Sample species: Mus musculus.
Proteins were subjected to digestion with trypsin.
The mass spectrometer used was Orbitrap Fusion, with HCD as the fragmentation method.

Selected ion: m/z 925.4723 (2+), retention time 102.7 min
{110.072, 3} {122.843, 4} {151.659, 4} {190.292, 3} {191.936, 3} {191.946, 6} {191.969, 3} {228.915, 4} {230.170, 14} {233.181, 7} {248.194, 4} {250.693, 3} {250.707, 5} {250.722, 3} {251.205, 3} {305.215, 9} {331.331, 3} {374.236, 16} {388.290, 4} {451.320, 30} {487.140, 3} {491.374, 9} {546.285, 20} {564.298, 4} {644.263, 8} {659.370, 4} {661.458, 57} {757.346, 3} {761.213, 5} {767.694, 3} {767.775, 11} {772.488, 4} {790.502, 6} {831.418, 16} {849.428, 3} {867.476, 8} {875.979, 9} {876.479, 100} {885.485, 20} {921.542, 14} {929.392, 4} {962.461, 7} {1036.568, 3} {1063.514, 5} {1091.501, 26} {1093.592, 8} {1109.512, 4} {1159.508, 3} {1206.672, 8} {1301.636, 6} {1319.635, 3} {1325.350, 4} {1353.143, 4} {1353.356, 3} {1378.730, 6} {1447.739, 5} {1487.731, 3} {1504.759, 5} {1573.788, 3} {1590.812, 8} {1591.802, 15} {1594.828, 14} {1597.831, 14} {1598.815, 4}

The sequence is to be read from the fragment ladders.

Precursor: m/z 925.4723; charge: 2+; neutral mass: 1848.930 Da.

The y series goes from the C-terminus, and its starting value is water plus a proton (19.018):
y1 451.320: +432.302 = K(+304.21)
y3 661.458: +210.138 = a gap, perhaps L/I + P
y4 790.502: +129.044 = E
y5 921.542: +131.040 = M
y6 1036.568: +115.026 = D
y7 1093.592: +57.024 = G
y8 1206.672: +113.080 = L/I
y10 1378.730: +172.058 = a gap, perhaps D + G
From the final y ion to the full peptide (MH+): 471.21 = S(+79.97) with the terminal +304.21

b series, N-terminal residue first, counted from a proton (1.007):
b? 644.263: +643.256 = an open gap
b? 757.346: +113.083 = L/I
b? 929.392: +172.046 = a gap, perhaps D + G

What the steps support is (+304.21)-S(+79.97)(172.058 Da)LGDME(210.138 Da)K(+304.21); they leave the rest open. Each L may be isoleucine.

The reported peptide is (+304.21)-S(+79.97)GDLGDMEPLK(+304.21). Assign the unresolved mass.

The gap of 172.058 is GD, calculated 172.048.
The gap of 210.138 is PL, calculated 210.137.
Whole peptide: calculated 1848.919 Da, measured 1848.930.

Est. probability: 99%
Interpreted peaks:
- 451.320: y1
- 661.458: y3
- 790.502: y4
- 921.542: y5
- 1036.568: y6
- 1093.592: y7
- 1206.672: y8
- 1378.730: y10
- 644.263: b3
- 757.346: b4
- 929.392: b6
- 772.488: y4-H2O
- 546.285: b3-H3PO4
- 659.370: b4-H3PO4
- 831.418: b6-H3PO4
- 962.461: b7-H3PO4
- 1091.501: b8-H3PO4
- 1301.636: b10-H3PO4
- 876.479: precursor-H3PO4++
- 305.215: whole tag